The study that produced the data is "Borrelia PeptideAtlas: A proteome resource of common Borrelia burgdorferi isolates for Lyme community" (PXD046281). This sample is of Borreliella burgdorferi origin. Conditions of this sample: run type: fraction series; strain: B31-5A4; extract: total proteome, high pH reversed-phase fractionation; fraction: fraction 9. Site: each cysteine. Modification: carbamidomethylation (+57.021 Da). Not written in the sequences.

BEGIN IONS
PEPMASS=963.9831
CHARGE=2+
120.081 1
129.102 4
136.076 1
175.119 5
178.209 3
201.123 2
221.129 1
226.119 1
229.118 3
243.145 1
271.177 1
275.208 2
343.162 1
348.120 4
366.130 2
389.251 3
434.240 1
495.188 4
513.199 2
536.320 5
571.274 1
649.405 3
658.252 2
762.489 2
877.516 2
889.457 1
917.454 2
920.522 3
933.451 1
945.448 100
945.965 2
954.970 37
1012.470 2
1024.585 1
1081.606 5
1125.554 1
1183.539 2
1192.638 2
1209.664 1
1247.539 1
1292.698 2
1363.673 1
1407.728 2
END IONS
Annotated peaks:
  1081.606 y9
  536.320 y4
  129.102 y1-H2O
  649.405 y5
  229.118 b2
  389.251 y3
  1192.638 y10-NH3
  1407.728 y12-CH4SO
  877.516 y7
  762.489 y6
  201.123 a2
  1292.698 y11-CH4SO
  275.208 y2
  1209.664 y10
  343.162 internal-DLN
  120.081 immonium F
  571.274 b5
  1024.585 y8
Candidate sequences:
* IDLNDM(+15.99)QGFDILFNKK (prob. 99%)
Modifications: oxidation on M6 | Chemical formula: C86H135N21O27S | Calculated monoisotopic mass: 1925.9557 Da | Error: -2.1 ppm | Measured neutral mass: 1925.952 Da | Residues the ladder does not order: I1-D2, L3-D5